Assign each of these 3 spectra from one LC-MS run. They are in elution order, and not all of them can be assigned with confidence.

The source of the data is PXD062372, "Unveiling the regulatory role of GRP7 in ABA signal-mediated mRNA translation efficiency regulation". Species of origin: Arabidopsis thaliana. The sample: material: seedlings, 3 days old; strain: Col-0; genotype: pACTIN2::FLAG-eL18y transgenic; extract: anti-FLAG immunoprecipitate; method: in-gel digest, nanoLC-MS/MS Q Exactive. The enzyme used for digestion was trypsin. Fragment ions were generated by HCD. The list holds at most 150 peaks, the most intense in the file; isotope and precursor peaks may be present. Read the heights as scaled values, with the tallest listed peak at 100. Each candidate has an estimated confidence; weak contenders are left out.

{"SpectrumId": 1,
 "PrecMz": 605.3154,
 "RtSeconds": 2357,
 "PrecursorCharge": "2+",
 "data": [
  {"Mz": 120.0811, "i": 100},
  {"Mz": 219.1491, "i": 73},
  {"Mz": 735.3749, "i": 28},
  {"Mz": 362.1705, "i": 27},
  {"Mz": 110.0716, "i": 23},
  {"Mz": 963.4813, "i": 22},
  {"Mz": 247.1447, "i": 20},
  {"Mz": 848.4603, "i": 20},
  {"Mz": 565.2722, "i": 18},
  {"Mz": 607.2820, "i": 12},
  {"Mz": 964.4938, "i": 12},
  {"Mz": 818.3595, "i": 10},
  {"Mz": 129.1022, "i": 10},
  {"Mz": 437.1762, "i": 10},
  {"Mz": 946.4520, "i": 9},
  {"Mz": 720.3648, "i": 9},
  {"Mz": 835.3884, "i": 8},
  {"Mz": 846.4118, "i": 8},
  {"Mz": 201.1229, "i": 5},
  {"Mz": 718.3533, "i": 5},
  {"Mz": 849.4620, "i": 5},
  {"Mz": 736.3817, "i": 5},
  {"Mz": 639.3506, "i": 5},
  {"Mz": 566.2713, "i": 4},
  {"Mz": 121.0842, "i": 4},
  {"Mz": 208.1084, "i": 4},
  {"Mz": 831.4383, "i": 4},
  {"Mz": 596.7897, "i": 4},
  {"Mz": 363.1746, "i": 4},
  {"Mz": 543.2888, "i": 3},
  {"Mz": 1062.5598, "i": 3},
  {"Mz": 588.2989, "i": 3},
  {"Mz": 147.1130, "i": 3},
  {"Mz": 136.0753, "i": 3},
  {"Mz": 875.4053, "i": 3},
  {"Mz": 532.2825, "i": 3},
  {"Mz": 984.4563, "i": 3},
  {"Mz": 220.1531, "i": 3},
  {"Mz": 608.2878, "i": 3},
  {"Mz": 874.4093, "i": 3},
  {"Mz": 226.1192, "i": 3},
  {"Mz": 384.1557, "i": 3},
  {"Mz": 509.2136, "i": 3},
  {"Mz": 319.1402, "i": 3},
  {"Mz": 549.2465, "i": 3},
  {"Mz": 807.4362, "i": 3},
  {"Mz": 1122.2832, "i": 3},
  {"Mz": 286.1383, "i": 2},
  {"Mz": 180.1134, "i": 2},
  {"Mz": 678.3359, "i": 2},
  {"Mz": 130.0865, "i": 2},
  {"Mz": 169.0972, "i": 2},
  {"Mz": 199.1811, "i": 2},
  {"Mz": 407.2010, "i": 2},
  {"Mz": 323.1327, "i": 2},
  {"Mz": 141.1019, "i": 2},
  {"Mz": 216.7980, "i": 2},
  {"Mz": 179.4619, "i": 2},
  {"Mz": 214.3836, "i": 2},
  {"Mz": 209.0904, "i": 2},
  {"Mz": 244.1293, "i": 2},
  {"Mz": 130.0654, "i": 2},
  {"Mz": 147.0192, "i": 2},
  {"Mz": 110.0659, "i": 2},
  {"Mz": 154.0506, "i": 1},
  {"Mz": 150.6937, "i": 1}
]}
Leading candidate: no peptide assigned
Neutral mass: 1208.616 Da

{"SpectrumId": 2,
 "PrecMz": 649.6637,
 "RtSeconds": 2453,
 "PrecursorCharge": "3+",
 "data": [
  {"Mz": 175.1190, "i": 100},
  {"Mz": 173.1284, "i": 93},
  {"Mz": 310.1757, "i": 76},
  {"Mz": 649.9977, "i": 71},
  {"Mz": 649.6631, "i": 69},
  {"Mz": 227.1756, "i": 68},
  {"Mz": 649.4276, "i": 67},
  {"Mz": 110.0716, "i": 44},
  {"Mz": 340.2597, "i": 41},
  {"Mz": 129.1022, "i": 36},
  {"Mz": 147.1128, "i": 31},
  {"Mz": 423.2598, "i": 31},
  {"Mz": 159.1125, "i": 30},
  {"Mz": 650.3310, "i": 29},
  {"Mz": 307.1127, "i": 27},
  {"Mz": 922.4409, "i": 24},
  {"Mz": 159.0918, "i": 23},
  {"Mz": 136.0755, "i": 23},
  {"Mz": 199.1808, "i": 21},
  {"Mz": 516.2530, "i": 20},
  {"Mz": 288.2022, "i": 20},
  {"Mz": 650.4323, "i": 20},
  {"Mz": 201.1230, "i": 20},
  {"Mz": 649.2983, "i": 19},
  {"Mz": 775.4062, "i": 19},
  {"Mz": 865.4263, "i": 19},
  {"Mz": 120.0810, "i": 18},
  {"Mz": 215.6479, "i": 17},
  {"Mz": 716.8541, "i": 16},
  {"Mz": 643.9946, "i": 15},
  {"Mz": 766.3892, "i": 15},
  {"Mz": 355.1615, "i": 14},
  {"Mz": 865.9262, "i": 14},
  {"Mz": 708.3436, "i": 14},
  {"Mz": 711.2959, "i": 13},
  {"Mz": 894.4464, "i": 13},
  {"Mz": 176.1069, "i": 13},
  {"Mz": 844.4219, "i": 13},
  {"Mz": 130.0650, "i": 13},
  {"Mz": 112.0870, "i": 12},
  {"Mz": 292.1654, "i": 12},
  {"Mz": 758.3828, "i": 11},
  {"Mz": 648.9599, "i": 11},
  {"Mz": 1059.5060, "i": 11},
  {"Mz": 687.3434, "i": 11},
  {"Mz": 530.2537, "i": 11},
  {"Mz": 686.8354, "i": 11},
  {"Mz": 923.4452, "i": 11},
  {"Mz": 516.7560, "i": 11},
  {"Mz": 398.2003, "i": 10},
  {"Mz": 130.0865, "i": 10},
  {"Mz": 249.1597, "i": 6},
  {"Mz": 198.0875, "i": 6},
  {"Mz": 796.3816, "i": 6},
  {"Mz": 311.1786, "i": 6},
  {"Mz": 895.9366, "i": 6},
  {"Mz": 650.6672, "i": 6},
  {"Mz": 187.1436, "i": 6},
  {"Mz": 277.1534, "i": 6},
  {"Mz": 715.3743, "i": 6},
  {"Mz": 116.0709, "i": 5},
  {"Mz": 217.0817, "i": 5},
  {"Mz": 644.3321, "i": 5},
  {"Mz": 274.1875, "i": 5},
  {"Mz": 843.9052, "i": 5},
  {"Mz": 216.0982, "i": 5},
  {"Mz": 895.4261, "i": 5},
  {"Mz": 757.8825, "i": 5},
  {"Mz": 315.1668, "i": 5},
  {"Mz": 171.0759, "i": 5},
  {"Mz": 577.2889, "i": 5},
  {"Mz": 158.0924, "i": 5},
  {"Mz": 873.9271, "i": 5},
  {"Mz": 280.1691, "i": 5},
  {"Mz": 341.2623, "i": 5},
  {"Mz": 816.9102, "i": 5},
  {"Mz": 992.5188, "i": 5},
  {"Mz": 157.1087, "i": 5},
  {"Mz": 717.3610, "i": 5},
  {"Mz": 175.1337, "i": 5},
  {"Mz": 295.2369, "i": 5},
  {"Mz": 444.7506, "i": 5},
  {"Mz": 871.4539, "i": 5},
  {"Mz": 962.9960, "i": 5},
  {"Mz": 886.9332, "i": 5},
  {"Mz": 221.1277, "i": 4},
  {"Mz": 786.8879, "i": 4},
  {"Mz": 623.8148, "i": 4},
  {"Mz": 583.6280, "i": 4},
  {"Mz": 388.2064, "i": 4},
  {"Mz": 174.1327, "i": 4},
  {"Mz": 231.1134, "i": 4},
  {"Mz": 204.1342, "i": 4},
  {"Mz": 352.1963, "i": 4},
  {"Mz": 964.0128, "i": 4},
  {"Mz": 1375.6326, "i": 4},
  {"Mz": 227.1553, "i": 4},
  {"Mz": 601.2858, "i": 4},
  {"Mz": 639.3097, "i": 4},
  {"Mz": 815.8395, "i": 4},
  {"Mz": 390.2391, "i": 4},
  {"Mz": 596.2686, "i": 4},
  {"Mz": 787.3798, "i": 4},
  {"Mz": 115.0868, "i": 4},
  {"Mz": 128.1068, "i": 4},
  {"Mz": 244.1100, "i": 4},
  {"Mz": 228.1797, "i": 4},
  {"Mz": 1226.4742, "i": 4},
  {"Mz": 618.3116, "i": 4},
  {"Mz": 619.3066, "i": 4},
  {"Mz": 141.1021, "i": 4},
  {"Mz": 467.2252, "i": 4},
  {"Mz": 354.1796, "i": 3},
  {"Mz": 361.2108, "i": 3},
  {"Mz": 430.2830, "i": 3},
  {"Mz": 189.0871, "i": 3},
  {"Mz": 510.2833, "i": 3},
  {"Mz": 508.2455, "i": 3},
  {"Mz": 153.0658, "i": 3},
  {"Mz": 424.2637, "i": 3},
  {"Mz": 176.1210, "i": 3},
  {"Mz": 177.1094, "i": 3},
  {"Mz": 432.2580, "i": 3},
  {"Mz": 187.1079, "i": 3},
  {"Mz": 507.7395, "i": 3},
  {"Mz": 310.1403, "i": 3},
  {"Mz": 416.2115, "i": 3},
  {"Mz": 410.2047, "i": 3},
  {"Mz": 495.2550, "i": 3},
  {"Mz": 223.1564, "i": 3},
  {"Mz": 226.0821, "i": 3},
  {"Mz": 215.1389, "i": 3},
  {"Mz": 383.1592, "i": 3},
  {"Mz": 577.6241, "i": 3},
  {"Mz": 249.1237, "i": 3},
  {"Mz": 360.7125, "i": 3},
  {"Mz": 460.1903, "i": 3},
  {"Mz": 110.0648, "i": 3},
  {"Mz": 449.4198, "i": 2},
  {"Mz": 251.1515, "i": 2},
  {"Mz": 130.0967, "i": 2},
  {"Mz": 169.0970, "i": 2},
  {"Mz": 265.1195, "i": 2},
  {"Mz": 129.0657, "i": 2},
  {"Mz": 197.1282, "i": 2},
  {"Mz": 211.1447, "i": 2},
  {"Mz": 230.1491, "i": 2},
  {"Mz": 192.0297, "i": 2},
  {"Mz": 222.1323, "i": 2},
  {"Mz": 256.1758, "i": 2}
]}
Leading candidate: none found
Neutral mass: 1945.969 Da

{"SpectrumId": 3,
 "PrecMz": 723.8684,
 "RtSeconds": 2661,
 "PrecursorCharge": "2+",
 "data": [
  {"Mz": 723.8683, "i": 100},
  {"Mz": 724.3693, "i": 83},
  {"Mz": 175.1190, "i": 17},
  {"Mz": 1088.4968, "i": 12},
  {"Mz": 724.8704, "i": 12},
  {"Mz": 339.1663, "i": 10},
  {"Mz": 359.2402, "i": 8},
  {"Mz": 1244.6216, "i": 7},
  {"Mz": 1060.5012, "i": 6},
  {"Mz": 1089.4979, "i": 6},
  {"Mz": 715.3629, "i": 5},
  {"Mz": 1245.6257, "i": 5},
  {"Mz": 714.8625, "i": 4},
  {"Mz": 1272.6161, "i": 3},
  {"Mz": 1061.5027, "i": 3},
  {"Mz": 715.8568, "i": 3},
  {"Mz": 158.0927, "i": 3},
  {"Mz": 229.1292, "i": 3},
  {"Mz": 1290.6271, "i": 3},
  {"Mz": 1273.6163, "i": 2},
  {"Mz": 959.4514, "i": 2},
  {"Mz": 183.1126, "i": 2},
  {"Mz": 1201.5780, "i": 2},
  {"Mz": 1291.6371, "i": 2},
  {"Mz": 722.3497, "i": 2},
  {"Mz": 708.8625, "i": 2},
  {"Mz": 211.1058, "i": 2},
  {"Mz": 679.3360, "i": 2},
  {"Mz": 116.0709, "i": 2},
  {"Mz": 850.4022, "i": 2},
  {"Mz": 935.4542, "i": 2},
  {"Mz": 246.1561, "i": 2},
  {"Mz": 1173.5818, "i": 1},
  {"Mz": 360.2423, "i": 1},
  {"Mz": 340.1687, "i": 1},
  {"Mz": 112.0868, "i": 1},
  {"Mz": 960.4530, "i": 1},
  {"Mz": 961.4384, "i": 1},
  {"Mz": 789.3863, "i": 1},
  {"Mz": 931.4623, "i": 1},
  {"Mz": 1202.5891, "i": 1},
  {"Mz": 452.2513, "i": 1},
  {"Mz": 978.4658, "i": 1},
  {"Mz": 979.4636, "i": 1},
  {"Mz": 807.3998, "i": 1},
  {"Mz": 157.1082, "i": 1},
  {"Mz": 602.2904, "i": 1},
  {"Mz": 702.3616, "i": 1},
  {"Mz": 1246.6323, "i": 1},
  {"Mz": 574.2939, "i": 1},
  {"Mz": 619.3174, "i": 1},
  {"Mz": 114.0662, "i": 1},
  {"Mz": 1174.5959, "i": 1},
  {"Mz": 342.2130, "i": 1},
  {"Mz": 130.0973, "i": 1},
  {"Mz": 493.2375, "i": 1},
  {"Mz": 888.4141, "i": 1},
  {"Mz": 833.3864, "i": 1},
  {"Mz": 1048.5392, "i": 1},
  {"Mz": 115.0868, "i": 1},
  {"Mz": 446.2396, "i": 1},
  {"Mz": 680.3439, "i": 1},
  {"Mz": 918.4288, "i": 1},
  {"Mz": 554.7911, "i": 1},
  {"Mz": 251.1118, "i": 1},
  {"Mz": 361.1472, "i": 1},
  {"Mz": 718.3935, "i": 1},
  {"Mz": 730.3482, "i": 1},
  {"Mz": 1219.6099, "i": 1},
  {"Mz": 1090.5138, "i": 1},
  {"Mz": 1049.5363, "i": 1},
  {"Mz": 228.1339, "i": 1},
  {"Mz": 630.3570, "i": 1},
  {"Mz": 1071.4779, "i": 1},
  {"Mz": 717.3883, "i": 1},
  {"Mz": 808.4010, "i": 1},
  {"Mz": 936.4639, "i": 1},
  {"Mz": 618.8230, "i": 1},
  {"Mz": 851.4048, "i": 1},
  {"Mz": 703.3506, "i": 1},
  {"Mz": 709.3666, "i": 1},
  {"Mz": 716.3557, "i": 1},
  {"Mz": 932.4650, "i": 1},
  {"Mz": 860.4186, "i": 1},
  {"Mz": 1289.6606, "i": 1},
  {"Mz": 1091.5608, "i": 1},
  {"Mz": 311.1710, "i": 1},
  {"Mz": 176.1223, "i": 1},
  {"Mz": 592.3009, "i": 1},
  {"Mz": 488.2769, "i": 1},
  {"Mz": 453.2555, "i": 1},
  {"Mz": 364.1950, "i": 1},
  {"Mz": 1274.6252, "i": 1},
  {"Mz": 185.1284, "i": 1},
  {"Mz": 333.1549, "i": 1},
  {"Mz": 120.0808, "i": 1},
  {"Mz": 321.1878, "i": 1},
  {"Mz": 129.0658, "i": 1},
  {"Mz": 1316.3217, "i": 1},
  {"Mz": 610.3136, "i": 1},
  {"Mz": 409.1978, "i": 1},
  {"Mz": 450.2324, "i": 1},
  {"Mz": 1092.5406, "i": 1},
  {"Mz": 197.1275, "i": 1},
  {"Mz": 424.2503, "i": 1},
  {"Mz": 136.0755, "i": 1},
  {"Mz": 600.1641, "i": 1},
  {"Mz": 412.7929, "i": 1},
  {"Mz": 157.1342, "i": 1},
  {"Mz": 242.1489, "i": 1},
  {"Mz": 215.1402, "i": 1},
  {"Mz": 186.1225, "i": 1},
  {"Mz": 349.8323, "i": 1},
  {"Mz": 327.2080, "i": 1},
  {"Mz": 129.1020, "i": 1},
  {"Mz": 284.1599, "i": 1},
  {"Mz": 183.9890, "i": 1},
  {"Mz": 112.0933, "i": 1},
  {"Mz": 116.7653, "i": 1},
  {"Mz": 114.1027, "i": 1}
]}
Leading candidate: RVAD[+57.0215]DNSVSVTAR
Posterior probability: 0.20
Next best: RVADD[+57.0215]NSVSVTAR (prob. 0.10)
Neutral mass: 1445.722 Da
Interpreted peaks (best match): 112.0868: imm. R-NH3, 157.1082: y1-H2O, 158.0927: y1-NH3, 175.1190: y1, 176.1223: y1 13C, 229.1292: y2-NH3, 246.1561: y2, 714.8625: prec-H2O 2+, 715.3629: prec-H2O 2+ 13C, 723.8683: prec 2+, 724.3693: prec 2+ 13C, 724.8704: prec 2+ 13C2, 1173.5818: a11, 1201.5780: b11, 1202.5891: b11 13C, 1244.6216: a12, 1245.6257: a12 13C, 1246.6323: a12 13C2, 1272.6161: b12, 1273.6163: b12 13C, 1274.6252: b12 13C2, 1290.6271: y12, 1291.6371: y12 13C